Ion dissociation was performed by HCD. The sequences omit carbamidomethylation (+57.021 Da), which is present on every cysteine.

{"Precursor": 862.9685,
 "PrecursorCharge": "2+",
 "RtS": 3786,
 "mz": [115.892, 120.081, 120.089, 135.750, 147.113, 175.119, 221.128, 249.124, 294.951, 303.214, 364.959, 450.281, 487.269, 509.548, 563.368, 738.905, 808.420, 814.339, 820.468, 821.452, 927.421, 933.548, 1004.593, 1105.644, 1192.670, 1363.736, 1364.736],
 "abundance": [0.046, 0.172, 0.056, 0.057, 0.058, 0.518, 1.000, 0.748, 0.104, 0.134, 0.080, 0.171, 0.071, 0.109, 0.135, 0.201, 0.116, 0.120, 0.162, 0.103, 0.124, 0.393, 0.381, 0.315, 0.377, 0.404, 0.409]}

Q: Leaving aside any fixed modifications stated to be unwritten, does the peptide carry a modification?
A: No, none to report.

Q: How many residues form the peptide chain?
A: 15 residues in total.

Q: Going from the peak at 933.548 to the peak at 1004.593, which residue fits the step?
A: With a residue mass of 71.037, alanine (A) matches the gap of 71.045.

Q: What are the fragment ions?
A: 175.12 is y1, 303.21 is y2, 450.28 is y3, 563.37 is y4, 820.47 is y6, 933.55 is y7, 1004.59 is y8, 1105.64 is y9, 1192.67 is y10, 1363.74 is y12, 738.91 is y13++, 249.12 is b2, 221.13 is a2, 120.08 is F immonium, 1364.74 is y12 isotope

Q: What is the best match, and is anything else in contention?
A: TFIGNSTAIQELFKR (high, 99%)